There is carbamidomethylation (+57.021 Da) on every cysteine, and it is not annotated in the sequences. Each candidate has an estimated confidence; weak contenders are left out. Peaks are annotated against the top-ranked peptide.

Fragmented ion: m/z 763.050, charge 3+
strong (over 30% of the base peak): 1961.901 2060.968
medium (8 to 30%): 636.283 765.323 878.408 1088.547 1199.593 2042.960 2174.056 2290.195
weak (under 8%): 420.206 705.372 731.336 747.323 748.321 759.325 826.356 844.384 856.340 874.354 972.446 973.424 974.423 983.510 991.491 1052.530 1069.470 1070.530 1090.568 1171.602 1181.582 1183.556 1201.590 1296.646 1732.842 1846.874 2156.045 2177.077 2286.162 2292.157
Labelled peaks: 2060.97 [y_19], 1961.90 [y_18], 765.32 [y_7], 878.41 [y_8], 1088.55 [y_10], 1199.59 [b_11], 2174.06 [y_20], 636.28 [y_6], 2042.96 [y_19-H2O], 991.49 [y_9], 1296.65 [b_12], 1846.87 [y_17], 420.21 [y_4], 1181.58 [b_11-H2O], 983.51 [b_9], 2156.05 [y_20-H2O], 972.45 [y_18-H2O^2+], 1171.60 [a_11], 1052.53 [b_10-H2O], 705.37 [b_13^2+], 1070.53 [b_10], 747.32 [y_7-H2O]
Possible sequences:
  LLVDDDRGVSEPLLETDTGDK (prob. 99%)
Mods: none
Theoretical neutral mass: 2286.1227 Da
Matched intensity: 82%
Bonds covered: 12 of 20
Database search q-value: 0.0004
Organism: Mus musculus
Order taken from the database: D5-V9, T16-D17, T18-K21

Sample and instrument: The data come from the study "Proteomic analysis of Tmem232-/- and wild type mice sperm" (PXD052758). Species: Mus musculus. Sperm lysed in 8 M urea with protease inhibitors, sonicated, BCA-quantified, trypsin-digested, TMT-labelled; UPLC coupled to timsTOF Pro; MaxQuant search against UniProt mouse. Sample details: material: sperm from caudal epididymis; time: 8 weeks old; multiplexed genotypes: Tmem232 knockout and wild type. Proteins were proteolysed with trypsin. Instrument = timsTOF Pro. These are deconvoluted peaks, so an ion of higher charge, the precursor included, can appear at its 1+ m/z.